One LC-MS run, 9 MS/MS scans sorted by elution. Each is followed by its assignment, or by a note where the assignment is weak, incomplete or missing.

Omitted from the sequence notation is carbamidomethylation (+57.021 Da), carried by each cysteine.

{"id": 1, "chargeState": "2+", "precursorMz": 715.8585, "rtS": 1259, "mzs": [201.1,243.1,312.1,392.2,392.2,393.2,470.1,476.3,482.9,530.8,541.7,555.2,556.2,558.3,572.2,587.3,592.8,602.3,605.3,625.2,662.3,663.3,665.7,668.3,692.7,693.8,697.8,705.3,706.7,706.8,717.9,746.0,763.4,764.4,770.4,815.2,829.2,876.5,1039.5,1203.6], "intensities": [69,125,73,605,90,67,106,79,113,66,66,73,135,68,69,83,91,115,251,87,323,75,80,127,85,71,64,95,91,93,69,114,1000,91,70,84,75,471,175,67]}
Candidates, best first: {"DIYYITGESK(+114.04)K": "95%", "DIYYITGESKK(+114.04)": "5%"}
Localization is not certain.
Explained peaks for the leading candidate:
* 763.4 = y6
* 392.2 = b3
* 876.5 = y7
* 662.3 = y5
* 605.3 = y4
* 1039.5 = y8
* 668.3 = b5
* 602.3 = y9++
* 706.8 = precursor-H2O++
* 592.8 = y9-H2O++
* 764.4 = y6 isotope
* 587.3 = y4-H2O
* 476.3 = y3
* 663.3 = y5 isotope
* 555.2 = b4
* 201.1 = a2

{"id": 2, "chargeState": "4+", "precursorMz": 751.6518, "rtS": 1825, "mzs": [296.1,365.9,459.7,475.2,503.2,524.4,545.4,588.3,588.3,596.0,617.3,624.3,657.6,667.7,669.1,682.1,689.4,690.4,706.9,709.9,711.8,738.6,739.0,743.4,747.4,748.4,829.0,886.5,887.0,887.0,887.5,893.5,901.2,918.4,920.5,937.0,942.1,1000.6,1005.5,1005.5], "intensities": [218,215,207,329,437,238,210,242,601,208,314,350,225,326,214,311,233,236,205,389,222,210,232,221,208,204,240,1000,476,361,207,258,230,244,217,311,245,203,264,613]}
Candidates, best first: {"(-17.03)-QIFVKTLTGK(+114.04)TITLEVESNDTIDNVK": "65%", "(-17.03)-QIFVK(+114.04)TLTGKTITLEVESNDTIDNVK": "25%"}
Localization is not certain.
Explained peaks for the leading candidate:
* 886.5 = b15++ or a8
* 1005.5 = y9
* 588.3 = y5
* 503.2 = y9++
* 624.3 = b16+++
* 475.2 = y4
* 617.3 = y11++
* 918.4 = y8
* 689.4 = y6
* 738.6 = y13++
* 747.4 = precursor-H2O++++
* 459.7 = y8++
* 1000.6 = b17++

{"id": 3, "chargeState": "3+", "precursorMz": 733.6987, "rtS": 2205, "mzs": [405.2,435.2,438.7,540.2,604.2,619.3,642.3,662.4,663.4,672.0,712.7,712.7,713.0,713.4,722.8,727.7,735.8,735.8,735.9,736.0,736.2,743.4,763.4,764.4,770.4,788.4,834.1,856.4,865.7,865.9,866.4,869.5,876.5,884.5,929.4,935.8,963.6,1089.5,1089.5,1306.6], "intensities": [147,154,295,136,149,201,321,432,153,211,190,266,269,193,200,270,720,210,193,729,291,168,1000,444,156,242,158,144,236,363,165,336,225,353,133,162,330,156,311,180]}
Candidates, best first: {"GEM(+15.99)VGHYLGEFSITYRPVK": "90%"}
Explained peaks:
* 763.4 = y6
* 764.4 = y6 isotope
* 662.4 = y5
* 884.5 = y15++
* 963.6 = y8
* 1089.5 = b10
* 438.7 = y7++
* 727.7 = precursor-H2O+++
* 876.5 = y7
* 672.0 = y17+++
* 619.3 = b11++
* 663.4 = y5 isotope
* 405.2 = a4
* 929.4 = b16++

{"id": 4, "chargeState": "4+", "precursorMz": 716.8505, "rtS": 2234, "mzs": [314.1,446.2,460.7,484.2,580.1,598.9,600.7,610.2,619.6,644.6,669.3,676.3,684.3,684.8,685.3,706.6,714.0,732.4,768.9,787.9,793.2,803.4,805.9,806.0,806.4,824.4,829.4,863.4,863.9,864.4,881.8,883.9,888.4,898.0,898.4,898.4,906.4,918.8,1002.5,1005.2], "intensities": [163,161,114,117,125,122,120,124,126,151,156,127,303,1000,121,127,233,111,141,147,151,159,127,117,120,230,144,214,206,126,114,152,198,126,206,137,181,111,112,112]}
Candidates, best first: {"K(+114.04)SQIFSTYADNQPGVHIQVFEGER": "90%"}
Explained peaks:
* 684.8 = y12++
* 863.4 = y15++
* 898.4 = y16++
* 888.4 = b7-H2O
* 906.4 = b7
* 805.9 = y14++

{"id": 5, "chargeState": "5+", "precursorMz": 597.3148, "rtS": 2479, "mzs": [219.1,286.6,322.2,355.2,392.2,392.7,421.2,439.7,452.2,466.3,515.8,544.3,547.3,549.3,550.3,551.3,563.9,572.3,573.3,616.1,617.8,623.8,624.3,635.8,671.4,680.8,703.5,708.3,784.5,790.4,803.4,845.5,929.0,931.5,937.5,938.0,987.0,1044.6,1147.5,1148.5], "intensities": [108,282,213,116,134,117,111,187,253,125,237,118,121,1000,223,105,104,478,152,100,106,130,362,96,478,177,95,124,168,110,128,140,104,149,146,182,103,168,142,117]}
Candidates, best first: {"DVNASVATIKTKRTIQFVDWCPTGFK": "90%"}
Explained peaks:
* 549.3 = y5
* 452.2 = y4
* 550.3 = y5 isotope
* 938.0 = b17++
* 1044.6 = b19++
* 355.2 = y6++
* 987.0 = b18++

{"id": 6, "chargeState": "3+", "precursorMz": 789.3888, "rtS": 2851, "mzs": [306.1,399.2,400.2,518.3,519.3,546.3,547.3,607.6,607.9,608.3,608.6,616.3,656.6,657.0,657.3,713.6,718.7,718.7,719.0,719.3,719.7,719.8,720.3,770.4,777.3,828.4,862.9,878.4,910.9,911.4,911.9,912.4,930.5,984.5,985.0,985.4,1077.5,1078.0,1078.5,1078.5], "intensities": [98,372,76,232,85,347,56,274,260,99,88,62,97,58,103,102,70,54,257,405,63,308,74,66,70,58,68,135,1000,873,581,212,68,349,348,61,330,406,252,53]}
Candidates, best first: {"LVWFPNATPPDHLTGEFPGDR": "90%"}
Explained peaks:
* 910.9 = y17++
* 1078.0 = y19++
* 719.3 = y13++
* 399.2 = b3
* 984.5 = y18++
* 546.3 = b4
* 607.6 = y17+++
* 518.3 = a4
* 878.4 = y8
* 656.6 = y18+++
* 400.2 = b3 isotope
* 777.3 = y7
* 862.9 = y16++
* 770.4 = y14++
* 828.4 = b7
* 547.3 = b4 isotope

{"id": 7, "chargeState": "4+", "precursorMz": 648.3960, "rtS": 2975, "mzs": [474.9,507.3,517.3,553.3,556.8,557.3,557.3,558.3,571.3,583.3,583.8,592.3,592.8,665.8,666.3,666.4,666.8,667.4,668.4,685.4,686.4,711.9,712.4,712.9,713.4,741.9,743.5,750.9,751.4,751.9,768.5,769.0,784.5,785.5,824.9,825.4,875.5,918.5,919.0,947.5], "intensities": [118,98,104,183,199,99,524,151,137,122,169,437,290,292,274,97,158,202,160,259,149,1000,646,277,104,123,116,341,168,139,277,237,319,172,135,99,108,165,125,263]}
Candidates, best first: {"LLSGVTIASGGVLPNIQQVLLKK(+114.04)K": "45%", "LLSGVTIASGGVLPNIQQVLLK(+114.04)KK": "40%"}
Localization is not certain.
Explained peaks for the leading candidate:
* 711.9 = y11++
* 768.5 = y12++
* 666.3 = b7-H2O
* 553.3 = b6-H2O
* 918.5 = y16++
* 571.3 = b6
* 743.5 = y5
* 517.3 = y3

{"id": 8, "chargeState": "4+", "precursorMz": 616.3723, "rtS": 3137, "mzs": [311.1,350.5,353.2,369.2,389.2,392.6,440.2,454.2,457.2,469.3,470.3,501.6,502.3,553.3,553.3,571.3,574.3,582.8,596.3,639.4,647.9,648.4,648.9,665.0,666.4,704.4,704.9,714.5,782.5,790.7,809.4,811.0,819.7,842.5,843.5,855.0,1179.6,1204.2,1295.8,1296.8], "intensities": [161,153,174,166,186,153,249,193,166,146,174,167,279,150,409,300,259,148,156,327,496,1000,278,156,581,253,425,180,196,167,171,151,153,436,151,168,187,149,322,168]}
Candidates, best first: {"LLSGVTIASGGVLPNIQQVLLK(+114.04)K": "90%"}
Explained peaks:
* 648.4 = y10++
* 666.4 = b7-H2O
* 842.5 = y6
* 704.9 = y11++
* 553.3 = b6-H2O
* 571.3 = b6
* 502.3 = y3
* 782.5 = y13++
* 1179.6 = y9-H2O
* 389.2 = y2
* 714.5 = y5
* 353.2 = b4-H2O
* 470.3 = b5
* 855.0 = y15++
* 665.0 = y18+++
* 843.5 = y6 isotope
* 811.0 = y14++ or b17++

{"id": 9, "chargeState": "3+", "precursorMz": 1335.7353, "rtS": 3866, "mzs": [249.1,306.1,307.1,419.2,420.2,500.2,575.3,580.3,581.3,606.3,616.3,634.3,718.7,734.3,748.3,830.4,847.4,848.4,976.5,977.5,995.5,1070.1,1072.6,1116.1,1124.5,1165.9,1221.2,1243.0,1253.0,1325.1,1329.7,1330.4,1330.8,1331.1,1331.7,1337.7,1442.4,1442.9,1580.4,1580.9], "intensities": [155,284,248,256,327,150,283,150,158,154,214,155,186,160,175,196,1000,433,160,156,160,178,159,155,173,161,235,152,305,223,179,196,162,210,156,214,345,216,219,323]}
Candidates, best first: {"TFGINTNVFETNIINLAIVVGTLFYYGKLTLSDLLK": "90%"}
Explained peaks:
* 847.4 = b8
* 848.4 = b8 isotope
* 1253.0 = y34+++
* 306.1 = b3
* 575.3 = y5
* 419.2 = b4
* 1221.2 = y22++
* 616.3 = b6-H2O
* 830.4 = b8-NH3
* 1329.7 = precursor-H2O+++
* 748.3 = b7
* 976.5 = b9-H2O
* 1072.6 = y19++
* 634.3 = b6
* 249.1 = b2
* 1116.1 = b21++
* 606.3 = a6

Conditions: Sample from Euglena gracilis. Euglena gracilis cells were grown aerobically in nitrogen-free medium and then shifted to sealed, dark, non-shaken anaerobic incubation for 2 days, to study metabolic adaptation to anoxia. Global proteome, phosphoproteome and ubiquitome were profiled with three biological replicates per condition; these runs are the ubiquitinome (K-GG enriched) set. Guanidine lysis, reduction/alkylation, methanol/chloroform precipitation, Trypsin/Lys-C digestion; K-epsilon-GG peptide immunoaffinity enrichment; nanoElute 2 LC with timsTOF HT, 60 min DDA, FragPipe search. Sample conditions: strain: NIES-48; material: cells; treatment: anaerobic (sealed, dark, no shaking, 2 days); medium: nitrogen-free modified Cramer-Myers medium pH 3.5; extract: K-epsilon-GG ubiquitin remnant peptide enrichment; method: timsTOF HT, 60 min gradient, DDA. enzyme=trypsin. Fragment masses are of low resolution, good to about 0.5 m/z.